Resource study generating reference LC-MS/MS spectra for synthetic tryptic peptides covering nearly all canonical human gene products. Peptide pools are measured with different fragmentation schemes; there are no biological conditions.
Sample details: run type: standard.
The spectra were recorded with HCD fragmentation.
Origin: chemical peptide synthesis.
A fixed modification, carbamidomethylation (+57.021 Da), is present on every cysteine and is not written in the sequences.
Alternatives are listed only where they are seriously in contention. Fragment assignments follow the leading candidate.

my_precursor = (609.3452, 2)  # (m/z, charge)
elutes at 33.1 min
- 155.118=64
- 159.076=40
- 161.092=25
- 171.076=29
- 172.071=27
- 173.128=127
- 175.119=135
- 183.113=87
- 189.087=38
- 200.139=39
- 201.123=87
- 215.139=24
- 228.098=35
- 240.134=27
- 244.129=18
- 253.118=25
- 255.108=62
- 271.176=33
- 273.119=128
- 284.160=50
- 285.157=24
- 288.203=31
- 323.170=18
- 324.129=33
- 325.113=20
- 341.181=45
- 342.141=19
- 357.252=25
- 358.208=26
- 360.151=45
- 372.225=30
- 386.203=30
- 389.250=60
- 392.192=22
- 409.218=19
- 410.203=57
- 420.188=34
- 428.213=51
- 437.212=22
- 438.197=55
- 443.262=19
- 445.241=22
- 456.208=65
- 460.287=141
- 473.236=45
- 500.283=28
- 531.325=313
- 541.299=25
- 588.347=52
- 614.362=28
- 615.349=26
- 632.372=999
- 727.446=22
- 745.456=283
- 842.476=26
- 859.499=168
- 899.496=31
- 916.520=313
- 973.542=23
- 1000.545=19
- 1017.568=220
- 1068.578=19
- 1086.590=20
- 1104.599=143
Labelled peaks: 175.12 = y1 +R | 288.20 = y2 +L | 389.25 = y3 +T | 460.29 = y4 +A | 531.33 = y5 +A | 632.37 = y6 +T | 745.46 = y7 +I | 859.50 = y8 +N | 916.52 = y9 +G | 1017.57 = y10 +T | 1104.60 = y11 +S | 201.12 = b2 +LS | 473.24 = b5 +TGN | 271.18 = y2-NH3 | 372.23 = y3-NH3 | 443.26 = y4-NH3 | 614.36 = y6-H2O | 615.35 = y6-NH3 | 727.45 = y7-H2O | 842.48 = y8-NH3 | 899.50 = y9-NH3 | 1000.55 = y10-NH3 | 500.28 = y10-H2O^2 | 1086.59 = y11-H2O | 183.11 = b2-H2O | 284.16 = b3-H2O | 341.18 = b4-H2O | 456.21 = b5-NH3 | 173.13 = a2 | 445.24 = a5 | 159.08 = internal-TG | 161.09 = internal-ST-CO | 171.08 = internal-ST-H2O | 172.07 = internal-GN | 189.09 = internal-ST | 215.14 = internal-IT | 244.13 = internal-TAA | 255.11 = internal-TGN-H2O | 273.12 = internal-TGN | 285.16 = internal-GNI | 360.15 = internal-STGN | 386.20 = internal-TGNI
Rank 1: LSTGNITAATLR
Match confidence: 99%
PTMs: none
Calculated mass: 1216.6776 Da
Cleavages seen: 11 of 11
Precursor neutral mass: 1216.676 Da
Residues the ladder does not order: none